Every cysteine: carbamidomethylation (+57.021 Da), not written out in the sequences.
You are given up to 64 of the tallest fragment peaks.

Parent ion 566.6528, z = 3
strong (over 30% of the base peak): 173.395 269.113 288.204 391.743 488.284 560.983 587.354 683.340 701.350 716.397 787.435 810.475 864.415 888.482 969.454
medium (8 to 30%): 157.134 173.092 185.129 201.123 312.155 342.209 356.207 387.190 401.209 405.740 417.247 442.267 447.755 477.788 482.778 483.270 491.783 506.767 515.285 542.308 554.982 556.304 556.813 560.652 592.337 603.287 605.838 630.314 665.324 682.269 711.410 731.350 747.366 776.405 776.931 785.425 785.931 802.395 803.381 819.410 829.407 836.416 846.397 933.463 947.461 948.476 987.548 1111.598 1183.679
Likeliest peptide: KEEKPVVTAEVAELR (99%)
Formula: C74H128N20O25
Theoretical neutral mass: 1696.9359 Da
Matched intensity: 55%
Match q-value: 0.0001
From protein: Vitamin B12-dependent ribonucleotide reductase (nrdJ, A0A0D8FYV7)
Protein positions: 691-705
Order taken from the database: P5-V6, L14-R15
Peak identities:
internal TA 173.092
internal VT 201.123
y2 288.204
b6++ 356.207
b3 387.190
b7++ 405.740
y3 417.247
b8-NH3++ 447.755
b9-H2O++ 482.778
b9-NH3++ 483.270
y4 488.284
b9++ 491.783
b4 515.285
b10++ 556.304
prec-H2O+++ 560.652
prec-NH3+++ 560.983
y5 587.354
y11++ 592.337
b11++ 605.838
b6 711.410
y6 716.397
y14++ 785.425
y14++ iso1 785.931
y7 787.435
b7 810.475
y8 888.482
y9 987.548
b10 1111.598
y11 1183.679

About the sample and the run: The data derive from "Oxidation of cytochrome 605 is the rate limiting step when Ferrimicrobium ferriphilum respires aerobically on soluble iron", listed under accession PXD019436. Origin (species): Ferrimicrobium acidiphilum DSM 19497. Sample details: run type: fraction series; strain: DSM 19497; material: cells; fraction: basic reverse phase fraction 04. Protein digestion was performed with trypsin. Instrument: Orbitrap Fusion (fragmentation by HCD).